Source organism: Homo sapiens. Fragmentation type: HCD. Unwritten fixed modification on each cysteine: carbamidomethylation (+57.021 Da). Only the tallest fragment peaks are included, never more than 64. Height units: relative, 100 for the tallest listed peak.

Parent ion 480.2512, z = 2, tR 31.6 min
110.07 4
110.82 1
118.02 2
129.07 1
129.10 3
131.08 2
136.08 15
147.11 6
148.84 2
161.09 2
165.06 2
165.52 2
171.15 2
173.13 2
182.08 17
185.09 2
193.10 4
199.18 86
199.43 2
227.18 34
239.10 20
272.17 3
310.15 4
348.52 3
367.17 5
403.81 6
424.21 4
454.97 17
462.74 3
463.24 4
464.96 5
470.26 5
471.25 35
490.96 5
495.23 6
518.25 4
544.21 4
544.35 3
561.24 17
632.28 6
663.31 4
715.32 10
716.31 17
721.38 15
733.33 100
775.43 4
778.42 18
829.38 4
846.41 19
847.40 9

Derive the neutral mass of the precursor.
The value is 958.488 Da, the product of (m/z − 1.00728) and 2.

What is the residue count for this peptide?
A total of 9 residues.

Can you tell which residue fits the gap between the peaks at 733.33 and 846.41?
A residue mass of 113.08, that of leucine or isoleucine (L/I), matches the observed gap of 113.08.

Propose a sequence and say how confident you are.
LLTAHGQGY [0.99]

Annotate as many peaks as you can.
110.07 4 Imm-H
110.82 1 unknown
118.02 2 unknown
129.07 1 unknown
129.10 3 unknown
131.08 2 unknown
136.08 15 Imm-Y
147.11 6 unknown
148.84 2 unknown
161.09 2 unknown
165.06 2 unknown
165.52 2 unknown
171.15 2 unknown
173.13 2 unknown
182.08 17 y1
185.09 2 unknown
193.10 4 unknown
199.18 86 a2
199.43 2 unknown
227.18 34 b2
239.10 20 y2
272.17 3 unknown
310.15 4 int. TAH
348.52 3 unknown
367.17 5 y7^2+
403.81 6 unknown
424.21 4 unknown
454.97 17 unknown
462.74 3 unknown
463.24 4 unknown
464.96 5 unknown
470.26 5 unknown
471.25 35 prec-H2O^2+
490.96 5 unknown
495.23 6 unknown
518.25 4 unknown
544.21 4 y5-NH3
544.35 3 unknown
561.24 17 y5
632.28 6 y6
663.31 4 unknown
715.32 10 y7-H2O
716.31 17 y7-NH3
721.38 15 unknown
733.33 100 y7
775.43 4 unknown
778.42 18 b8
829.38 4 y8-NH3
846.41 19 y8
847.40 9 unknown

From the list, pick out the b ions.
b2 and b8.